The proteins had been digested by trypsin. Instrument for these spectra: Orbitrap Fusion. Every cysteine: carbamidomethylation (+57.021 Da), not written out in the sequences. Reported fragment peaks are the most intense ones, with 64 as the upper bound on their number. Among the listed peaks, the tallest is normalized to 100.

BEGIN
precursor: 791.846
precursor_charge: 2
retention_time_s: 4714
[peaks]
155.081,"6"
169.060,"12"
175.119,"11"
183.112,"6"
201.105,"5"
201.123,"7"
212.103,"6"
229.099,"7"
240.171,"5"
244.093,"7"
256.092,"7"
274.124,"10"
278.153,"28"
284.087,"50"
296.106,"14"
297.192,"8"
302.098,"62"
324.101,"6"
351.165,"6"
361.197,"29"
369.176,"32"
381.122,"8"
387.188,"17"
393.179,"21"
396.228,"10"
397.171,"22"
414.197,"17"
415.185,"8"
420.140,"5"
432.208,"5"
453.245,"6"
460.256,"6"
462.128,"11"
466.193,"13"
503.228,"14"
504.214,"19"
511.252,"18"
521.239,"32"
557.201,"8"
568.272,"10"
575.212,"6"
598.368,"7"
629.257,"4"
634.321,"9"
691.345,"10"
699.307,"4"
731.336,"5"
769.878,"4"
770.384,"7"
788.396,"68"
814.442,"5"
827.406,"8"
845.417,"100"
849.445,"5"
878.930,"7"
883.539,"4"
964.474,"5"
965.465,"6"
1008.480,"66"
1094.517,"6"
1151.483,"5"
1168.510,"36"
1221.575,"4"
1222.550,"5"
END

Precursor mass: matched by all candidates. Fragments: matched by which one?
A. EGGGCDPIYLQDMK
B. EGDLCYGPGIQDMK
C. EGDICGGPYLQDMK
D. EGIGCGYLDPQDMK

Candidate B, EGDLCYGPGIQDMK.

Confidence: confident, 99%
Matched peaks: 845.417 -> y(8) | 788.396 -> y(7) | 1008.480 -> y(9) | 302.098 -> b(3) | 284.087 -> b(3)-H2O | 1168.510 -> y(10) | 521.239 -> y(4) | 278.153 -> y(2) | 397.171 -> b(4)-H2O | 393.179 -> y(3) | 504.214 -> y(4)-NH3 | 511.252 -> PGIQD internal | 414.197 -> GIQD internal | 387.188 -> a(4) | 296.106 -> CY-CO internal | 503.228 -> y(4)-H2O | 169.060 -> b(2)-H2O | 691.345 -> y(6) | 274.124 -> LC internal | 634.321 -> y(5) | 415.185 -> b(4) | 381.122 -> CYG internal | 827.406 -> y(8)-H2O | 557.201 -> b(5)-H2O | 244.093 -> QD internal | 770.384 -> y(7)-H2O | 324.101 -> CY internal | 155.081 -> GP internal | 575.212 -> b(5) | 212.103 -> GPG internal | 1151.483 -> y(10)-NH3